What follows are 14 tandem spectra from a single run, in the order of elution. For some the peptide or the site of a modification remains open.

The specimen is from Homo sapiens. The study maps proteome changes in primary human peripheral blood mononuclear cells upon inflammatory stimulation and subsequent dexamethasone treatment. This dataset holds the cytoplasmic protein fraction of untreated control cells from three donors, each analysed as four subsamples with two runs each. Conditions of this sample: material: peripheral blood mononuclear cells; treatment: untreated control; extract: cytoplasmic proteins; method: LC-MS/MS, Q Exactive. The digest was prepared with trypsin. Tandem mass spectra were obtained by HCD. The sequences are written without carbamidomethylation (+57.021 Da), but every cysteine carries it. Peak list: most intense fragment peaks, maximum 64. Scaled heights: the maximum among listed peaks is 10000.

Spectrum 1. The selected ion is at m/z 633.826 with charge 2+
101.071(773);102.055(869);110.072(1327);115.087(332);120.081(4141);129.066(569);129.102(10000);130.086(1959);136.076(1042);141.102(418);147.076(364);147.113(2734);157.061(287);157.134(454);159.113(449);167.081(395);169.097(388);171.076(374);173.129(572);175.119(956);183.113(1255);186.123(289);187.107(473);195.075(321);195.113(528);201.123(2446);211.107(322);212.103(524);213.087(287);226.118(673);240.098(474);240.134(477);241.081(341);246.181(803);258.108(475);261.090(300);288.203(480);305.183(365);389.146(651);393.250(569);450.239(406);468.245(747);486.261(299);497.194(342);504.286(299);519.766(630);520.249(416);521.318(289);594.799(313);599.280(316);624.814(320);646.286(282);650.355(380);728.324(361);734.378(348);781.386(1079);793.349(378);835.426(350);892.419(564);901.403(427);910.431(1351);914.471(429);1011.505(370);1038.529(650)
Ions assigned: {"147.113": "y1 +K", "246.181": "y2 +V", "393.250": "y3 +F", "521.318": "y4 +Q", "650.355": "y5 +E", "781.386": "y6 +M", "910.431": "y7 +E", "1038.529": "y8 +K", "519.766": "y8++", "486.261": "b4", "129.102": "y1-H2O", "130.086": "y1-NH3", "504.286": "y4-NH3", "892.419": "y7-H2O", "211.107": "b2-H2O", "468.245": "b4-H2O", "599.280": "b5-H2O", "728.324": "b6-H2O", "102.055": "a1", "201.123": "a2", "624.814": "precursor-H2O++", "240.098": "int(EQ-H2O)", "258.108": "int(EQ)", "261.090": "int(EM)", "389.146": "int(MEQ)", "101.071": "Imm-Q", "120.081": "Imm-F"}
Candidate peptides:
- EVKEMEQFVK [very high]
Explained intensity: 65%

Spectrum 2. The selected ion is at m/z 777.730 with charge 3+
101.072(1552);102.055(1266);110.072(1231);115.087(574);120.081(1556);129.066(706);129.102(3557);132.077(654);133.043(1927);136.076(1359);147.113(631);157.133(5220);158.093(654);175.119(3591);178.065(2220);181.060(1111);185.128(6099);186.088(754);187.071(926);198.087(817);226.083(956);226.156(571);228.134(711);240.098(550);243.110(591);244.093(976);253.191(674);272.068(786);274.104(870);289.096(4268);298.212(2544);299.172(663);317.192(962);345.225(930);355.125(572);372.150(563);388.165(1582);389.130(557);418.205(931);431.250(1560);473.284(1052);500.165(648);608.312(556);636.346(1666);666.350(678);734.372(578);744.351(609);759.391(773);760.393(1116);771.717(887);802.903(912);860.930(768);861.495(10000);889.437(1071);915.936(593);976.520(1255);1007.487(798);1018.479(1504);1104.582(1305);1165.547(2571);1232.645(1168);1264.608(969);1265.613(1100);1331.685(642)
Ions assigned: {"175.119": "y1 +R", "345.225": "y3 +GL", "473.284": "y4 +Q", "636.346": "y5 +Y", "861.495": "y7 +PK", "431.250": "y7++", "976.520": "y8 +D", "1104.582": "y9 +Q", "1232.645": "y10 +Q", "666.350": "y11++ +V", "759.391": "y13++ +GE", "802.903": "y14++ +S", "185.128": "b2 +AL", "298.212": "b3 +L", "158.093": "y1-NH3", "608.312": "y10-NH3++", "915.936": "y16-NH3++", "157.133": "a2", "771.717": "precursor-NH3+++", "186.088": "int(AN)", "187.071": "int(GE)", "226.156": "int(PK)", "228.134": "int(VQ)", "243.110": "int(NQ)", "244.093": "int(QD)", "274.104": "int(SGE)", "299.172": "int(LAN)", "372.150": "int(QQD)", "389.130": "int(DSGE)", "101.072": "Imm-Q", "102.055": "Imm-E", "136.076": "Imm-Y"}
Candidate peptides:
- ALLANQDSGEVQQDPKYQGLR with an M+1 precursor [high]
Explained intensity: 58%

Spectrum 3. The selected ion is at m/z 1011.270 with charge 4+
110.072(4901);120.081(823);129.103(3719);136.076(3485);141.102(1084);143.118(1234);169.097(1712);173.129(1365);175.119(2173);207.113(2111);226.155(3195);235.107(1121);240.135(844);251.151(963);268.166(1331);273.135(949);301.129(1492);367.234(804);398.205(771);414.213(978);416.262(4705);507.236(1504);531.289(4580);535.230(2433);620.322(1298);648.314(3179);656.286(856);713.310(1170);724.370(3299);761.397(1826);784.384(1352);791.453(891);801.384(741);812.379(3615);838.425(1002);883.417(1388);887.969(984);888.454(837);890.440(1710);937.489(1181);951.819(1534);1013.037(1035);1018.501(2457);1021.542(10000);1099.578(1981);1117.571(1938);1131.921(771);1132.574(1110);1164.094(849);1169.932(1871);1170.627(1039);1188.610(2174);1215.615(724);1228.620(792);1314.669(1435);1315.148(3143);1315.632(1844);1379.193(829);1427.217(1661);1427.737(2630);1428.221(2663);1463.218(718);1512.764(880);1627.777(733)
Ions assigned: {"175.119": "y1 +R", "416.262": "y3 +IQ", "531.289": "y4 +D", "724.370": "y12++", "838.425": "y14++ +ID", "887.969": "y15++ +V", "937.489": "y16++ +V", "1021.542": "y18++ +PA", "1099.578": "y20++ +GV", "1164.094": "y21++ +E", "1228.620": "y22++ +E", "1314.669": "y24++ +GD", "1427.217": "y26++ +PK", "951.819": "y26+++", "1131.921": "y31+++", "235.107": "b2 +AY", "535.230": "b4 +YH", "648.314": "b5 +L", "761.397": "b6 +L", "890.440": "b7 +E", "1018.501": "b8 +Q", "1117.571": "b9 +V", "1188.610": "b10 +A", "1132.574": "b31+++", "1013.037": "y18-NH3++", "207.113": "a2", "507.236": "a4", "620.322": "a5", "141.102": "int(AP-CO)", "169.097": "int(AP)", "226.155": "int(PK)", "251.151": "int(HL)", "268.166": "int(VAP)", "273.135": "int(YH-CO)", "301.129": "int(YH)", "367.234": "int(VPAV)", "398.205": "int(PKGD)", "414.213": "int(YHL)", "656.286": "int(PKGDEE)", "110.072": "Imm-H", "136.076": "Imm-Y"}
Candidate peptides:
- AYYHLLEQVAPKGDEEGVPAVVIDMSGLREKDDIQR with an M+1 precursor [high]
Explained intensity: 70%

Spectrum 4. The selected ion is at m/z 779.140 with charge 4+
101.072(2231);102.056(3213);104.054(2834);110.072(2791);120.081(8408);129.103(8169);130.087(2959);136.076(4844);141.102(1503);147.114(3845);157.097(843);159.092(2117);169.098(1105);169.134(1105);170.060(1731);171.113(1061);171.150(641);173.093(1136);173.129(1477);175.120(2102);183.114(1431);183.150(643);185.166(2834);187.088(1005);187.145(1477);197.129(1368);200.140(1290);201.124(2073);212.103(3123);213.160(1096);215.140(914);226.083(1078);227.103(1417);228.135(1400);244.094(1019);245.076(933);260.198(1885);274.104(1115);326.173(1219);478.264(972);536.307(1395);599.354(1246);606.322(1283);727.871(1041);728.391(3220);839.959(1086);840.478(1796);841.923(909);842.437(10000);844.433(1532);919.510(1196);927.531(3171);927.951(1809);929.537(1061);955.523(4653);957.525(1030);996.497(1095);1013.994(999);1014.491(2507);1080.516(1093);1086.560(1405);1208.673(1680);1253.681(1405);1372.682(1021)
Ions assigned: {"147.114": "y1 +K", "260.198": "y2 +I", "536.307": "y4 +EF", "326.173": "y5++ +D", "606.322": "y10++", "727.871": "y12++ +QD", "841.923": "y14++ +LD", "927.951": "y16++ +GD", "1013.994": "y18++ +AT", "599.354": "b5", "728.391": "b6 +E", "842.437": "b7 +N", "955.523": "b8 +L", "478.264": "b8++", "1086.560": "b9 +M", "129.103": "y1-H2O", "130.087": "y1-NH3", "927.531": "a8", "274.104": "int(TGD)", "101.072": "Imm-Q", "102.056": "Imm-E", "104.054": "Imm-M", "120.081": "Imm-F", "1014.491": "y18++ M+1"}
Candidate peptides:
- VREITENLMATGDLDQDGRISFDEFIK with an M+1 precursor [high]
Explained intensity: 54%

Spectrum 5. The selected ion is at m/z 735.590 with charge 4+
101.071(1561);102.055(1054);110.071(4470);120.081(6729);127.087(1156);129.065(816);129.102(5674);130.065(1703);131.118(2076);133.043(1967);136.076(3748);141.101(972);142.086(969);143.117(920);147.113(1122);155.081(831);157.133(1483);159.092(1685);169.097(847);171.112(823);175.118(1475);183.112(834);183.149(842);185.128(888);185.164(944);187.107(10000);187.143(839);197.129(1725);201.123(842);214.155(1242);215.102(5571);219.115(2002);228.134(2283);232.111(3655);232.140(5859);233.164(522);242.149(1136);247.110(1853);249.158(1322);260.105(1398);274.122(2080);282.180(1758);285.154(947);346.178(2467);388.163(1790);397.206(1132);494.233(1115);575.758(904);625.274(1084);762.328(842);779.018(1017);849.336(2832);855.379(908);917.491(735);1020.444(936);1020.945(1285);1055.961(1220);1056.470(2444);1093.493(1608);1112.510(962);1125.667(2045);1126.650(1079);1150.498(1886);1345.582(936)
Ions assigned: {"175.118": "y1 +R", "232.140": "y2 +G", "494.233": "y4 +FD", "625.274": "y5 +M", "762.328": "y6 +H", "1093.493": "y9 +PFS", "1150.498": "y10 +G", "575.758": "y10++", "855.379": "y15++", "1020.444": "y18++ +GLC", "1055.961": "y19++ +A", "1112.510": "y20++ +I", "215.102": "b2 +DV", "1345.582": "b24-H2O++", "187.107": "a2", "242.149": "int(IAG)", "110.071": "Imm-H", "120.081": "Imm-F", "133.043": "Imm-C(cam)", "1020.945": "y18++ M+1", "1056.470": "y19++ M+1"}
Candidate peptides:
- DVLCVQ[Deamidated]IAGLCHDLGHGPFSHMFDGR [moderate]
- DVLCVQIAGLCHDLGHGPFSHMFDGR with an M+1 precursor [very low]

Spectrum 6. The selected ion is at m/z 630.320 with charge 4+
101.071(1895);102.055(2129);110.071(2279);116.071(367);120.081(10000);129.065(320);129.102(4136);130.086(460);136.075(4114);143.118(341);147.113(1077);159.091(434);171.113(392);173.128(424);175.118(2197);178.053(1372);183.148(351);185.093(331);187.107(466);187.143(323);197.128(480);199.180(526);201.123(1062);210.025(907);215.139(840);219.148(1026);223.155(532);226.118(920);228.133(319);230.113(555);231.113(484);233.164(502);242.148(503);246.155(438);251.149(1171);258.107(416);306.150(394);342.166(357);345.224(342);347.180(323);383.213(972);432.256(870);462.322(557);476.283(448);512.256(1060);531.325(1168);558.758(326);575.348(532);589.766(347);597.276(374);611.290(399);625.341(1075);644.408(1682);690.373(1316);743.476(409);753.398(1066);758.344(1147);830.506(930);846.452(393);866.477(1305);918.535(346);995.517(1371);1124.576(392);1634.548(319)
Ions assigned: {"175.118": "y1 +R", "246.155": "y2 +A", "383.213": "y3 +H", "512.256": "y4 +E", "625.341": "y5 +L", "753.398": "y6 +Q", "866.477": "y7 +L", "995.517": "y8 +E", "251.149": "b2 +HL", "758.344": "b6", "347.180": "b3-H2O", "611.290": "b5-H2O", "306.150": "b5-H2O++", "558.758": "b9-H2O++", "223.155": "a2", "228.133": "int(LN)", "230.113": "int(TQ)", "242.148": "int(LQ)", "258.107": "int(QE)", "101.071": "Imm-Q", "102.055": "Imm-E", "110.071": "Imm-H", "120.081": "Imm-F", "136.075": "Imm-Y"}
Candidate peptides:
- HLNYTEFTQFLQELQLEHAR with an M+1 precursor [high]
Explained intensity: 56%

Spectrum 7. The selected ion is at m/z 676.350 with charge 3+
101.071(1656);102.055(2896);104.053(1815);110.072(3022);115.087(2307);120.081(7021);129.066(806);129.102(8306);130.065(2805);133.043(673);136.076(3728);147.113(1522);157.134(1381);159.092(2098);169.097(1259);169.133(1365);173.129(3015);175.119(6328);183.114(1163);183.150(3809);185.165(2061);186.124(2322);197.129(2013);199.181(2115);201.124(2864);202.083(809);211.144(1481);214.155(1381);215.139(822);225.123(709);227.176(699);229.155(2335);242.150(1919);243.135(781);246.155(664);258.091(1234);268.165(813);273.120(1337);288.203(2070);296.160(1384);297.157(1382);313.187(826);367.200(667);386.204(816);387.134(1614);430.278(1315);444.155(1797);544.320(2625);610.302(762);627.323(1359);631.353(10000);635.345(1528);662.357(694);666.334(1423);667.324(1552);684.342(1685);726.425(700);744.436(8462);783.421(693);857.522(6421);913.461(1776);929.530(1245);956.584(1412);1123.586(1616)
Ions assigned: {"175.119": "y1 +R", "246.155": "y2 +A", "430.278": "y4 +AL", "544.320": "y5 +N", "631.353": "y6 +S", "744.436": "y7 +L", "857.522": "y8 +L", "956.584": "y9 +V", "242.150": "b2 +QL", "313.187": "b3 +A", "627.323": "b6 +AGW", "684.342": "b7 +G", "726.425": "y7-H2O", "225.123": "b2-NH3", "296.160": "b3-NH3", "367.200": "b4-NH3", "610.302": "b6-NH3", "666.334": "b7-H2O", "667.324": "b7-NH3", "101.071": "a1", "214.155": "a2", "273.120": "int(SNA)", "386.204": "int(LSNA)", "387.134": "int(PCE)", "444.155": "int(GPCE)", "102.055": "Imm-E", "133.043": "Imm-C(cam)", "159.092": "Imm-W"}
Candidate peptides:
- QLAAGWGPCEVLLSNALAR with an M+1 precursor [high]
Explained intensity: 46%

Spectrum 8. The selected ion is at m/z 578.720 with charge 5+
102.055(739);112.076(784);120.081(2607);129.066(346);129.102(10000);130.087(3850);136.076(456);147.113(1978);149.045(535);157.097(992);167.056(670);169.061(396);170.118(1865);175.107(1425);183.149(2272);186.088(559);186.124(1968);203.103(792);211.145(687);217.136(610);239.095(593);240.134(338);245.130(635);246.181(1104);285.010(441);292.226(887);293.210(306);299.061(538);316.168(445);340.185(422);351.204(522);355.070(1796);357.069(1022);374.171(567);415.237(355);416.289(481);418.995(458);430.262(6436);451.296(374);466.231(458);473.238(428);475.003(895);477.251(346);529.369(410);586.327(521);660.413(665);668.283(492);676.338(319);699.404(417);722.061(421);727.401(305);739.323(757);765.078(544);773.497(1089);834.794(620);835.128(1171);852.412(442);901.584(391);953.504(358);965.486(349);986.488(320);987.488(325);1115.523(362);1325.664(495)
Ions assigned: {"147.113": "y1 +K", "246.181": "y2 +V", "416.289": "y4 +AV", "529.369": "y5 +L", "660.413": "y6 +M", "773.497": "y7 +L", "901.584": "y8 +K", "451.296": "y8++", "834.794": "y23+++", "203.103": "b2 +TT", "727.401": "b7", "129.102": "y1-H2O", "130.087": "y1-NH3", "986.488": "b19-NH3++", "175.107": "a2", "699.404": "a7", "316.168": "int(MLA)", "340.185": "int(PIE)", "415.237": "int(MLAV)", "102.055": "Imm-E", "120.081": "Imm-F", "835.128": "y23+++ M+1"}
Candidate peptides:
- TTGKPIEASIRGELSGDFEKLMLAVVK [high]
Explained intensity: 47%

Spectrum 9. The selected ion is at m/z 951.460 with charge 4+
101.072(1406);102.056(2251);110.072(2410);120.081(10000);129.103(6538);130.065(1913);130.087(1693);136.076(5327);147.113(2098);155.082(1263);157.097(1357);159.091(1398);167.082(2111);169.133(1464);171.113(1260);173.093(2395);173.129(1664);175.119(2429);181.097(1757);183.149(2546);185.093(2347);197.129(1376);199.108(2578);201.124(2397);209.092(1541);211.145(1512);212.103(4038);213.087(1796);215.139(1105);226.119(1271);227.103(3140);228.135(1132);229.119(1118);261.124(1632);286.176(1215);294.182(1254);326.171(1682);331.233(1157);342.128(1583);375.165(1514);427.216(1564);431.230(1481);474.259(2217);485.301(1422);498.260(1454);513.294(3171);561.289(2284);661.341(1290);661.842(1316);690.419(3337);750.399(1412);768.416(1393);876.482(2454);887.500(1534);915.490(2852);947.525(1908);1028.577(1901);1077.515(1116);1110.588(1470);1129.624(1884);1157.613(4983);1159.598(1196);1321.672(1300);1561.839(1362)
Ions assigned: {"147.113": "y1 +K", "331.233": "y3 +AI", "690.419": "y6 +PYV", "876.482": "y8 +GE", "947.525": "y9 +A", "474.259": "y9++", "1110.588": "y10 +Y", "1321.672": "y12 +PN", "661.341": "y12++", "513.294": "b4", "768.416": "b7 +PAS", "915.490": "b8 +F", "1028.577": "b9 +L", "1157.613": "b10 +E", "129.103": "y1-H2O", "130.087": "y1-NH3", "750.399": "b7-H2O", "485.301": "a4", "1129.624": "a10", "326.171": "int(PLD)", "342.128": "int(PDE)", "375.165": "int(PNY)", "431.230": "int(PYVA)", "102.056": "Imm-E", "120.081": "Imm-F", "136.076": "Imm-Y", "159.091": "Imm-W", "661.842": "y12++ M+1"}
Candidate peptides:
- RGWIPASFLEPLDSPDETEDPEPNYAGEPYVAIK [high]
Explained intensity: 53%

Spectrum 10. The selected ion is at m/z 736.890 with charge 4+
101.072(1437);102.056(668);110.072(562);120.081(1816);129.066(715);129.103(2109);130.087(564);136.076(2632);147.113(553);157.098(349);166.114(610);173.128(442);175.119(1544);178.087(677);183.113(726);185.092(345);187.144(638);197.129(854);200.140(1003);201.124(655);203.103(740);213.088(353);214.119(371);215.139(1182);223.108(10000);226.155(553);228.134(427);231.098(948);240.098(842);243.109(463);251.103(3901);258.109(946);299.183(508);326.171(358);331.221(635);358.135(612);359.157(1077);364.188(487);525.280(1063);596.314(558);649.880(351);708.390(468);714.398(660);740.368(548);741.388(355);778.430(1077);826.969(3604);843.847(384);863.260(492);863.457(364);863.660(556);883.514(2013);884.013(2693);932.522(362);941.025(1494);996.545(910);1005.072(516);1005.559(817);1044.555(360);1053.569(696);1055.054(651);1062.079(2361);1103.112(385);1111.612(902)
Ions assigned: {"175.119": "y1 +R", "331.221": "y2 +R", "166.114": "y2++", "649.880": "y11++", "714.398": "y12++ +E", "826.969": "y14++ +PK", "883.514": "y15++ +L", "941.025": "y16++ +D", "1062.079": "y18++ +NQ", "708.390": "y18+++", "1111.612": "y19++ +V", "251.103": "b2 +SY", "364.188": "b3 +L", "932.522": "y16-NH3++", "996.545": "y17-NH3++", "1053.569": "y18-NH3++", "1103.112": "y19-NH3++", "223.108": "a2", "187.144": "int(LT-CO)", "197.129": "int(LT-H2O)", "200.140": "int(QV-CO)", "203.103": "int(TE-CO)", "213.088": "int(TE-H2O)", "214.119": "int(VN)", "215.139": "int(LT)", "226.155": "int(PK)", "228.134": "int(QV)", "231.098": "int(TE)", "240.098": "int(EQ-H2O)", "243.109": "int(NQ)", "258.109": "int(EQ)", "326.171": "int(DLP)", "358.135": "int(NQD)", "359.157": "int(TEQ)", "101.072": "Imm-Q", "102.056": "Imm-E", "136.076": "Imm-Y", "884.013": "y15++ M+1"}
Candidate peptides:
- SYLTEQVNQDLPKEVLAELEALERR with an M+1 precursor [high]
- SYLTEQ[Deamidated]VNQDLPKEVLAELEALERR [very low]
Explained intensity: 74%

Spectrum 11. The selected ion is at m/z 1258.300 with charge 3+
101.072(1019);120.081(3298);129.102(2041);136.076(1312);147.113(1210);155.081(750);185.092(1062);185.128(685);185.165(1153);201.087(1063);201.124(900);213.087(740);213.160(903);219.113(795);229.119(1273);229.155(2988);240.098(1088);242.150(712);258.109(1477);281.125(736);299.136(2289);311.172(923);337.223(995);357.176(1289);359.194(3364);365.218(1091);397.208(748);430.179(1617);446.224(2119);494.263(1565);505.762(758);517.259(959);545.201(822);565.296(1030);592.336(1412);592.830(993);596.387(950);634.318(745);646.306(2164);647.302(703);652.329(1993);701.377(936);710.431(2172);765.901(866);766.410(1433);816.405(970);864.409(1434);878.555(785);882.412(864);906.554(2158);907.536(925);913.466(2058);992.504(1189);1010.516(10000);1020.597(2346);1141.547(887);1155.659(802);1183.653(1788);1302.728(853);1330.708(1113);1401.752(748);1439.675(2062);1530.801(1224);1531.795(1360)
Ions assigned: {"147.113": "y1 +K", "359.194": "y3 +PD", "446.224": "y4 +S", "517.259": "y5 +A", "646.306": "y6 +E", "816.405": "y8 +GI", "913.466": "y9 +P", "1010.516": "y10 +P", "505.762": "y10++", "1141.547": "y11 +M", "1439.675": "y14 +PSN", "213.160": "b2 +LV", "596.387": "b5 +LNR", "710.431": "b6 +N", "906.554": "b8 +PV", "1020.597": "b9 +N", "1183.653": "b10 +Y", "592.336": "b10++", "1330.708": "b11 +F", "1401.752": "b12 +A", "701.377": "b12++", "1530.801": "b13 +E", "765.901": "b13++", "129.102": "y1-H2O", "992.504": "y10-H2O", "185.165": "a2", "878.555": "a8", "1155.659": "a10", "1302.728": "a11", "155.081": "int(PG)", "185.092": "int(PS)", "185.128": "int(IA)", "201.087": "int(AE)", "201.124": "int(EV-CO)", "213.087": "int(DP)", "219.113": "int(FA)", "229.119": "int(EV)", "240.098": "int(EQ-H2O)", "242.150": "int(QI)", "258.109": "int(EQ)", "281.125": "int(PSN-H2O)", "299.136": "int(PSN)", "311.172": "int(NPV)", "357.176": "int(VEQ)", "365.218": "int(PPGI)", "397.208": "int(PGIE)", "494.263": "int(PPGIE)", "565.296": "int(PPGIEA)", "101.072": "Imm-Q", "120.081": "Imm-F", "136.076": "Imm-Y", "1531.795": "b13 M+1"}
Candidate peptides:
- LVLNRNPVNYFAEVEQIAFDPSNMPPGIEASPDK with an M+1 precursor [high]
Explained intensity: 83%

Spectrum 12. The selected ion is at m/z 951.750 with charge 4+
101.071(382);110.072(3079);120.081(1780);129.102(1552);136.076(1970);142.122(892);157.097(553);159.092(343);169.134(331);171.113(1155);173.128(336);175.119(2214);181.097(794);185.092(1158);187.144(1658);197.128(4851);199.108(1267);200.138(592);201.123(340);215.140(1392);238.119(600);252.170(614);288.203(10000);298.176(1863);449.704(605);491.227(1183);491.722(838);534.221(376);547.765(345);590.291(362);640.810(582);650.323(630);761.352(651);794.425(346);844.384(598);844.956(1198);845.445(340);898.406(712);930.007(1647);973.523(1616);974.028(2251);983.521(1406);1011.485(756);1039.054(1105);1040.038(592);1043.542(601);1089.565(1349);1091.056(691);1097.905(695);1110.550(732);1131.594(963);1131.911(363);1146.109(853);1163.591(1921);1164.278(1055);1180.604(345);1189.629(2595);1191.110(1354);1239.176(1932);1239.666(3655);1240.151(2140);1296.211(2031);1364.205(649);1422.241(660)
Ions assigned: {"175.119": "y1 +R", "288.203": "y2 +L", "983.521": "y9", "794.425": "y14++", "844.956": "y15++ +T", "930.007": "y17++ +GI", "973.523": "y18++ +S", "1039.054": "y19++ +M", "1089.565": "y20++ +T", "1146.109": "y21++ +L", "1189.629": "y22++ +S", "1239.176": "y23++ +V", "215.140": "b2 +LT", "1180.604": "y22-H2O++", "197.128": "b2-H2O", "298.176": "b3-H2O", "187.144": "a2", "171.113": "int(GI)", "173.128": "int(SL-CO)", "181.097": "int(TP-H2O)", "199.108": "int(TP)", "201.123": "int(SL)", "534.221": "int(PTYGD)", "101.071": "Imm-Q", "110.072": "Imm-H", "120.081": "Imm-F", "136.076": "Imm-Y", "974.028": "y18++ M+1"}
Candidate peptides:
- LTTPTYGDLNHLVSLTMSGITTSLRFPGQLNADLR with an M+1 precursor [moderate]
- LTTPTYGDLN[Deamidated]HLVSLTMSGITTSLRFPGQLNADLR [very low]

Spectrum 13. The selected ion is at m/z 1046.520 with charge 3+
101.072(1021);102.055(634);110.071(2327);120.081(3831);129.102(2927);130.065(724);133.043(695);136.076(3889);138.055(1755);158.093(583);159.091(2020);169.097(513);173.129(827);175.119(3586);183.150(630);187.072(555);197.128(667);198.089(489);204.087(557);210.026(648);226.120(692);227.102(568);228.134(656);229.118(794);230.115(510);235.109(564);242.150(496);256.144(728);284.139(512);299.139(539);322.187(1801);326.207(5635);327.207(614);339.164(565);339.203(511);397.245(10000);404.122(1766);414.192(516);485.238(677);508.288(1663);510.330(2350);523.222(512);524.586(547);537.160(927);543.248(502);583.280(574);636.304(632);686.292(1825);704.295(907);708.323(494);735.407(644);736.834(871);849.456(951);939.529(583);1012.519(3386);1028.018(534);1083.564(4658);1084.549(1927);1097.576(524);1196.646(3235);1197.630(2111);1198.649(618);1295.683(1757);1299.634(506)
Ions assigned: {"175.119": "y1 +R", "322.187": "y2 +F", "508.288": "y4 +SV", "735.407": "y6 +NL", "849.456": "y7 +N", "1012.519": "y8 +Y", "1083.564": "y9 +A", "1196.646": "y10 +L", "704.295": "b7", "736.834": "b14++", "158.093": "y1-NH3", "523.222": "b6-H2O", "686.292": "b7-H2O", "187.072": "int(EG)", "228.134": "int(NL)", "229.118": "int(LN[Deamidated])", "235.109": "int(AY)", "242.150": "int(AAV)", "256.144": "int(PW-CO)", "284.139": "int(PW)", "102.055": "Imm-E", "110.071": "Imm-H", "120.081": "Imm-F", "136.076": "Imm-Y", "159.091": "Imm-W"}
Candidate peptides:
- ASHSASYPWEGLN[Deamidated]ALDAAVLAYNNLSVFR [low]
- ASHSASYPWEGLNALDAAVLAYNNLSVFR with an M+1 precursor [very low]

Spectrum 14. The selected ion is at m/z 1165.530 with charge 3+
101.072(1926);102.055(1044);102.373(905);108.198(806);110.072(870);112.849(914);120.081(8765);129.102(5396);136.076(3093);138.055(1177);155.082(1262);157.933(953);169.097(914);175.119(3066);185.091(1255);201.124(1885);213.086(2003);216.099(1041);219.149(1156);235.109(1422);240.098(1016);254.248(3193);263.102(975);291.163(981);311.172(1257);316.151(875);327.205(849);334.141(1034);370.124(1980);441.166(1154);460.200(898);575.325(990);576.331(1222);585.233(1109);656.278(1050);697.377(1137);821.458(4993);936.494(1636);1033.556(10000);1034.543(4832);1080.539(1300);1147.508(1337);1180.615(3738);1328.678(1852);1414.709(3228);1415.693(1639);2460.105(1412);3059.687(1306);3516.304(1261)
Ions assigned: {"175.119": "y1 +R", "575.325": "y4 +WTL", "821.458": "y6 +FV", "936.494": "y7 +D", "1033.556": "y8 +P", "1180.615": "y9 +F", "1414.709": "y11 +SF", "334.141": "int(ADF)", "102.055": "Imm-E", "120.081": "Imm-F", "576.331": "y4 M+1"}
Candidate peptides:
- SKSSPDENENEVEDSADFVSFFPDFVWTLR with an M+1 precursor [low]